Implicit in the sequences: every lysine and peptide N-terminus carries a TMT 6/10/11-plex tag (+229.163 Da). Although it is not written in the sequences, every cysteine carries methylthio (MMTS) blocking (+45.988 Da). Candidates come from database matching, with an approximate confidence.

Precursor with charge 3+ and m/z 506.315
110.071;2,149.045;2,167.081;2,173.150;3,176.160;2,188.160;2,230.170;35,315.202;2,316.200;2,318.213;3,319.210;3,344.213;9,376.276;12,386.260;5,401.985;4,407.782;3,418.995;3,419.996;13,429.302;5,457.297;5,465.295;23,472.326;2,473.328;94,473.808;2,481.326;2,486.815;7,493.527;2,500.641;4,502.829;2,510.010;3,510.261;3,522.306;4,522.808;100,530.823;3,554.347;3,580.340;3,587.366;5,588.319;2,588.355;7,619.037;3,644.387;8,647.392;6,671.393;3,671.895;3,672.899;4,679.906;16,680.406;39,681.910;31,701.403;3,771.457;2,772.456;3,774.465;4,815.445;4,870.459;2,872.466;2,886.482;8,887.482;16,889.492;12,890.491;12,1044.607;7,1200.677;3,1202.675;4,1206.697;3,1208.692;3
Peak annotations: y(1)+ +K (376.276), y(2)+ +P (473.328), y(3)+ +D (588.355), y(5)++ +KD (530.823), y(6)++ +I (587.366), b(1)+ +N (344.213), b(2)+ +I (457.297), b(3)++ +K (407.782), b(4)++ +D (465.295), b(5)+ +D (1044.607), b(5)++ (522.808), y(5)-NH3++ (522.306), a(2)+ (429.302), parent-NH3+++ (500.641), internal KDD (588.319), internal IKDD (701.403), intact tag (230.170)
Best match: NIKDDPK
Reliability: 99%
Other contenders: none found
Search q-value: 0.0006
Source protein: Nebulin (Neb, A0A571BF58)
Neutral mass: 1515.923 Da
Residues the ladder does not order: none

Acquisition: The analysed material came from Mus musculus. Sample details: strain: C57BL/6J; material: quadriceps muscle; extract: TiO2 phosphopeptide enrichment (acetyl-lysine flow-through); sex: male; mixed groups: young, aged, aged + Corylin, pooled reference. Digested with trypsin. The experiment used Orbitrap Fusion Lumos as its mass spectrometer.